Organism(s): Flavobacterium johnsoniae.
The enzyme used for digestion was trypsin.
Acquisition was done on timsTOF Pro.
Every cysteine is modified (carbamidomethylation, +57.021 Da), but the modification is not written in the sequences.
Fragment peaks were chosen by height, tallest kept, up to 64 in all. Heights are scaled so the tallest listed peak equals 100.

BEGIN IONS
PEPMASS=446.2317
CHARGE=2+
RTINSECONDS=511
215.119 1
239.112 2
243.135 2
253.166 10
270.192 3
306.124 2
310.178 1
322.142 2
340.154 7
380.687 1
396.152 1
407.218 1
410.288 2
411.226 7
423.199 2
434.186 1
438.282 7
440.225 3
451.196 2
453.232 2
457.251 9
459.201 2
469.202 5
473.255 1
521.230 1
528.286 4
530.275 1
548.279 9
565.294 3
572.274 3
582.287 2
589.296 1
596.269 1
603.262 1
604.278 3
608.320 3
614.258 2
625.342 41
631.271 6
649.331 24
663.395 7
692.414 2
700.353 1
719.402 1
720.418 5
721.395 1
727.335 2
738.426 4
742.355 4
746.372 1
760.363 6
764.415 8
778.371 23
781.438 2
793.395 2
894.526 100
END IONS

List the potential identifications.
LETHTYK
Match probability: 99%
Next best: -

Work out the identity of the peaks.
243.135: b2, 310.178: y2, 380.687: y6-H2O++, 411.226: y3, 469.202: internal ETHT, 530.275: y4-H2O, 548.279: y4, 582.287: b5, 649.331: y5, 727.335: b6-H2O, 760.363: y6-H2O, 778.371: y6

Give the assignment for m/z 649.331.
The signal at m/z 649.331 corresponds to y5, namely the last 5 residues (THTYK), charge 1+.

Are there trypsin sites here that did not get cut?
Count: 0.